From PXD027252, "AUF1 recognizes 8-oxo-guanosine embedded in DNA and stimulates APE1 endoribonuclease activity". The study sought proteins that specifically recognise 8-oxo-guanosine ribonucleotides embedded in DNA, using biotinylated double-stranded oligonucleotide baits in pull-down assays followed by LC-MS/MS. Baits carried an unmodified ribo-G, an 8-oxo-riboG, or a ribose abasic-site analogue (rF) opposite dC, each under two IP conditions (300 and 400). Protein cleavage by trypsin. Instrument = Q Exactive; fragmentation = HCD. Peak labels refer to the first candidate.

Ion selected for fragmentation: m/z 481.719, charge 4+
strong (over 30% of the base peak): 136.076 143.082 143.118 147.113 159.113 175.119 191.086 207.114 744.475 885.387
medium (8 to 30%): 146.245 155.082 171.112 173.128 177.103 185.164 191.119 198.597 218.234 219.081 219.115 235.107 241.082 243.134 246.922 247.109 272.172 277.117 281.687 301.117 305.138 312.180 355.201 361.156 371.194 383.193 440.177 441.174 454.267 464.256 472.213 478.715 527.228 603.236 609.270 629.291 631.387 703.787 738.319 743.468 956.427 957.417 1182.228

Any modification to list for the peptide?
Reportable modification: yes; carbamidomethylation on C13.

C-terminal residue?
R = arginine.

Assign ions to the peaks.
ion	m/z
Y immonium	136.08
y(1)	175.12
y(4)++	305.14
y(2)	312.18
b(4)-H2O	440.18
b(4)-NH3	441.17
y(3)	472.21
y(7)++	478.72
b(5)-H2O	603.24
y(4)	609.27
y(5)	738.32
y(6)	885.39
y(7)	956.43

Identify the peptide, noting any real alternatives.
QAEEYLSFAFEHC[+57.0215]HR, 99%

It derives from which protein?
PCI domain-containing protein 2 (PCID2, Q5JVF3), residues 228 to 242.

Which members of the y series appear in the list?
y1, y2, y3, y4, y5, y6 and y7.

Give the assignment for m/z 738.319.
Ion y(5) is the peak at m/z 738.319: the last 5 residues (EHCHR), charge 1+.

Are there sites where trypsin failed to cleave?
Zero.